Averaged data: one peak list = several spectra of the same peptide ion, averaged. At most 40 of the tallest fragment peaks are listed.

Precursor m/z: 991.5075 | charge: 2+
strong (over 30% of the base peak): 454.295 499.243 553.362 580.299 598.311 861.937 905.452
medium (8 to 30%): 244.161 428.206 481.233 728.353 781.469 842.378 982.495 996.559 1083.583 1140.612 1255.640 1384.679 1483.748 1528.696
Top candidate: ATSPAAVEDGSNTDIVPIPK
Probability: 0.99
Modifications: none
Formula: C85H140N22O32
Calculated monoisotopic mass: 1981.0004 Da
Share of listed intensity explained: 98%
Cleavages seen: 13 of 19
Stretches of unproven order: A1-T2, P4-A5, N12-T13, D14-I15, P17-I18, P19-K20
Labelled peaks: 861.937 -> y17^2+, 454.295 -> y4, 598.311 -> b7, 499.243 -> b6, 553.362 -> y5, 905.452 -> y18^2+, 580.299 -> b7-H2O, 1384.679 -> y13, 982.495 -> prec-H2O^2+, 244.161 -> y2, 481.233 -> b6-H2O, 842.378 -> b9, 1140.612 -> y11, 1255.640 -> y12, 428.206 -> b5, 996.559 -> y9, 1483.748 -> y14, 781.469 -> y7, 1528.696 -> b16, 1083.583 -> y10

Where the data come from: Species: Zea mays. Fragmented using CID.